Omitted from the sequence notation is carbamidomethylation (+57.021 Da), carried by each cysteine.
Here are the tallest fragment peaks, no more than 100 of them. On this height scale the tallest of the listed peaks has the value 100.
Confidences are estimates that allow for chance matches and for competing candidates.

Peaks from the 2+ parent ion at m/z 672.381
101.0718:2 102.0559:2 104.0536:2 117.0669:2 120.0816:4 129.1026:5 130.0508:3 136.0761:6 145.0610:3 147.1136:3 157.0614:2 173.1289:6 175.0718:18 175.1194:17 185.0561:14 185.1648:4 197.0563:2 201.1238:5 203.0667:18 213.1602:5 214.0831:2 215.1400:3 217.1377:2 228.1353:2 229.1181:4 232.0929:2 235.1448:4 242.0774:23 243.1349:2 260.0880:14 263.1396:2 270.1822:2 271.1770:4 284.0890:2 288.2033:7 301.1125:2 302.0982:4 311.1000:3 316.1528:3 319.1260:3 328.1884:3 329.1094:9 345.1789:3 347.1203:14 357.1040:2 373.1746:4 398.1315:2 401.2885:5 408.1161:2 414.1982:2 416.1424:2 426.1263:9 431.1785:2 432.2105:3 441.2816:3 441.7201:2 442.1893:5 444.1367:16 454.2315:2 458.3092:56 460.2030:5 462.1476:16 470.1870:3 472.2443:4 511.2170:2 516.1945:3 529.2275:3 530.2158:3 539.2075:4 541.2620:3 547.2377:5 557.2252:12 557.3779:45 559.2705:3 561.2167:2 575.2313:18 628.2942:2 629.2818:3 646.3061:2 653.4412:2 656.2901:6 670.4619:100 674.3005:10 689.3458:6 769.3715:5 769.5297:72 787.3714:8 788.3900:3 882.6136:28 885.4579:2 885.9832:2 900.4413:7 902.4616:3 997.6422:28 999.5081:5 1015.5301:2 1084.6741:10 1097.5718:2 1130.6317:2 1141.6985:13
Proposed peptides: {"DSGSDLVLVGLLR": "99%"}
Theoretical neutral mass: 1342.7456 Da | Share of listed intensity explained: 78% | Cleavages seen: 11 of 12 | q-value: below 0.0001 | Species: Photorhabdus laumondii
Explained peaks: [(670.4619, "y(6)"), (769.5297, "y(7)"), (458.3092, "y(4)"), (557.3779, "y(5)"), (997.6422, "y(9)"), (882.6136, "y(8)"), (242.0774, "b(3)-H2O"), (575.2313, "b(6)"), (203.0667, "b(2)"), (175.0718, "a(2)"), (175.1194, "y(1)"), (462.1476, "b(5)"), (444.1367, "b(5)-H2O"), (185.0561, "b(2)-H2O"), (260.0880, "b(3)"), (347.1203, "b(4)"), (1141.6985, "y(11)"), (557.2252, "b(6)-H2O"), (674.3005, "b(7)"), (1084.6741, "y(10)"), (329.1094, "b(4)-H2O"), (288.2033, "y(2)"), (656.2901, "b(7)-H2O"), (547.2377, "a(6)"), (401.2885, "y(3)"), (201.1238, "int. DL-CO"), (769.3715, "b(8)-H2O"), (213.1602, "int. LV"), (373.1746, "int. GSDL"), (229.1181, "int. DL"), (185.1648, "int. LV-CO"), (271.1770, "y(2)-NH3"), (441.2816, "y(4)-NH3"), (319.1260, "a(4)"), (145.0610, "int. SG"), (316.1528, "int. SDL"), (328.1884, "int. DLV"), (232.0929, "a(3)"), (270.1822, "int. LVG"), (646.3061, "a(7)"), (653.4412, "y(6)-NH3"), (117.0669, "int. SG-CO")]

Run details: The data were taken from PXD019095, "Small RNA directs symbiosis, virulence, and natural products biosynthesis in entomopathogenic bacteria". Organism of origin: Photorhabdus laumondii. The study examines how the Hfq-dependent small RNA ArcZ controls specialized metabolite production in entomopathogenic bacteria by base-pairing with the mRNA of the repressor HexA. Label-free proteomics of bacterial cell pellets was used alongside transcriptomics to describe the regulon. Protein cleavage by trypsin. The experiment used Q Exactive as its mass spectrometer.